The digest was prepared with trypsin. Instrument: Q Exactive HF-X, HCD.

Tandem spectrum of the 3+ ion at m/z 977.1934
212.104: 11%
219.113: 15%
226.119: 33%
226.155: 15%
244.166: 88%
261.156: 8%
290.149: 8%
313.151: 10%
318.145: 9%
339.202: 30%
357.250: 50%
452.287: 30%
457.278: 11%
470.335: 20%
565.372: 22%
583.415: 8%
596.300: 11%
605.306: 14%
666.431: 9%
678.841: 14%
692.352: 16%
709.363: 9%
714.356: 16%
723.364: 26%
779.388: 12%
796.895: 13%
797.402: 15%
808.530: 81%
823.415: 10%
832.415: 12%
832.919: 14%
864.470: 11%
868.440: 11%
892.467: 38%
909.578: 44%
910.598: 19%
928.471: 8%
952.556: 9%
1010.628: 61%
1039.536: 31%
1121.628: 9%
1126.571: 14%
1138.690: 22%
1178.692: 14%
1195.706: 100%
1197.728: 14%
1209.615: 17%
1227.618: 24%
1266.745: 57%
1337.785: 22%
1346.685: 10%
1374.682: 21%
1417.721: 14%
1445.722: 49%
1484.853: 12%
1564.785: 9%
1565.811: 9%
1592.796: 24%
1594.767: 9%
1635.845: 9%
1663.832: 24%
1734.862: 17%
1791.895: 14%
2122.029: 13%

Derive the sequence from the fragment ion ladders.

The precursor's neutral mass is 2928.558 Da, given m/z 977.1934 and charge 3+.

y series, C-terminal end first, starting from the mass of water plus a proton (19.018):
y2 244.166: +225.148 = a mass that would fit K + P
y3 357.250: +113.084 = L/I
y4 470.335: +113.085 = L/I
y5 583.415: +113.080 = L/I
y7 808.530: +225.115 = a mass that would fit P + Q
y8 909.578: +101.048 = T
y9 1010.628: +101.050 = T
y10 1138.690: +128.062 = Q
y11 1195.706: +57.016 = G
y12 1266.745: +71.039 = A
y13 1337.785: +71.040 = A
y14 1484.853: +147.068 = F
From the last y ion up to MH+: 1444.71 = an unresolved gap

The b-ion series, read from the N-terminus, with a start of 1.007 (one proton):
b 692.352: +691.345 = an unresolved gap
b 779.388: +87.036 = S
b 892.467: +113.079 = L/I
b 1039.536: +147.069 = F
b 1126.571: +87.035 = S
b 1227.618: +101.047 = T
b 1374.682: +147.064 = F
b 1445.722: +71.040 = A
b 1592.796: +147.074 = F
b 1663.832: +71.036 = A
b 1734.862: +71.030 = A
b 1791.895: +57.033 = G
b 2122.029: +330.134 = an unresolved gap

Reading, N- to C-terminus: {691.345}SLFSTFAFAAGQTT{225.115}LLL{225.148} (unresolved stretches are given as masses). Mass does not tell L from I, so L stands for either.

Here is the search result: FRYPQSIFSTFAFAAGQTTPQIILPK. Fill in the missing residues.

691.345 = FRYPQ (calculated 691.344)
225.115 = PQ (calculated 225.111)
225.148 = PK (calculated 225.148)
Calculated mass 2928.554 Da; observed 2928.558 Da.

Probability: 99%
What each peak is: internal FA (219.113); internal PQ (226.119); y2-H2O (226.155); y2 (244.166); internal AFA (290.149); internal PQS (313.151); internal PQI (339.202); y3 (357.250); internal PQII (452.287); y4 (470.335); internal PQIIL (565.372); y5 (583.415); b10-H2O^2 (605.306); b11-H2O^2 (678.841); b5 (692.352); b12-H2O^2 (714.356); b12^2 (723.364); b6 (779.388); b13^2 (796.895); b13^2+i (797.402); y7 (808.530); b14-H2O^2 (823.415); b14^2 (832.415); b14^2+i (832.919); a7 (864.470); b7 (892.467); y8 (909.578); y9 (1010.628); b8 (1039.536); b9 (1126.571); y10 (1138.690); y11-NH3 (1178.692); y11 (1195.706); b10-H2O (1209.615); b10 (1227.618); y12 (1266.745); y13 (1337.785); a11 (1346.685); b11 (1374.682); a12 (1417.721); b12 (1445.722); y14 (1484.853); b13 (1592.796); b14 (1663.832); b15 (1734.862); b16 (1791.895); b19 (2122.029)